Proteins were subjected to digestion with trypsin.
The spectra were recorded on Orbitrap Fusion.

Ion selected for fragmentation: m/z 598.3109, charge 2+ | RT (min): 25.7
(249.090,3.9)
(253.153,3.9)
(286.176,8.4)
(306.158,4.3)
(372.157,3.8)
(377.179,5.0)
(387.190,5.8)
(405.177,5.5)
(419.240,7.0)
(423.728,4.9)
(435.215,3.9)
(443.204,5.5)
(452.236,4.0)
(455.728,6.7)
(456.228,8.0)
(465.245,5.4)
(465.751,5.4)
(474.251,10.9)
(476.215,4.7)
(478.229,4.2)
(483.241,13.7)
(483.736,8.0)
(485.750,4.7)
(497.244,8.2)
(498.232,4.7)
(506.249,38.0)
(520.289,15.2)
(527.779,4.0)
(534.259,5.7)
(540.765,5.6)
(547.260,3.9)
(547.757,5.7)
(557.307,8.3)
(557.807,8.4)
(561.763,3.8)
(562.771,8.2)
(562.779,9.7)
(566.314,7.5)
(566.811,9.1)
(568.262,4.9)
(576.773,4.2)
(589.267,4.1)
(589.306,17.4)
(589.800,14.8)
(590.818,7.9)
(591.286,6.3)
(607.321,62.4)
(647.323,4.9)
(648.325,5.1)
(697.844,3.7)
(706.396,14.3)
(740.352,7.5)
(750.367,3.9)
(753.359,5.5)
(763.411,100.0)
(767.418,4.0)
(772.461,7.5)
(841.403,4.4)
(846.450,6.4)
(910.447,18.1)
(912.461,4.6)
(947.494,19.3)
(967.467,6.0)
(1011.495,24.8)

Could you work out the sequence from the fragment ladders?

Precursor (2+) at m/z 598.3109: neutral mass 1194.607 Da.

y ions in order from the C-terminus, measured from water plus a proton (19.018):
y2 306.158: +287.140 = a gap (could be M + R, or T + W, in either order)
y3 419.240: +113.082 = L/I
y4 520.289: +101.049 = T
y5 607.321: +87.032 = S
y6 706.396: +99.075 = V
y7 763.411: +57.015 = G
y8 910.447: +147.036 = M(+15.99)
y9 1011.495: +101.048 = T
Last y -> MH+ (whole peptide): 184.12 = a gap (could be A + L/I, in either order)

From the N-terminus, the b series, with one proton (1.007) as its origin:
b ion 286.176: +285.169 = a gap of unknown composition
b ion 589.306: +303.130 = a gap (could be M(+15.99) + R, in either order)

Putting the steps together: (184.12 Da)TM(+15.99)GVSTL(287.140 Da). This is not a full sequence. L stands for leucine or isoleucine, which have the same mass.

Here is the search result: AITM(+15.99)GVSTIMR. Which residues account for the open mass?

Gap 184.12 -> AI (184.121)
Gap 287.140 -> MR (287.142)
Its calculated mass is 1194.610 Da, and the precursor gives 1194.607.

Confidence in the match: confident
Fragment assignments: y7 at 763.411; y5 at 607.321; y9²⁺ at 506.249; y9 at 1011.495; y9-CH4SO at 947.494; y8 at 910.447; b6 at 589.306; y4 at 520.289; prec-NH3²⁺ at 589.800; y6 at 706.396; y9-CH4SO²⁺ at 474.251; prec-CH4SO²⁺+i at 566.811; b3 at 286.176; y9-H2O²⁺ at 497.244; prec-CH4SO²⁺ at 566.314; y3 at 419.240; y8²⁺ at 455.728; y8-CH4SO at 846.450; int. TM(+15.99)GV at 405.177; y8-CH4SO²⁺ at 423.728; y2 at 306.158; int. TM(+15.99) at 249.090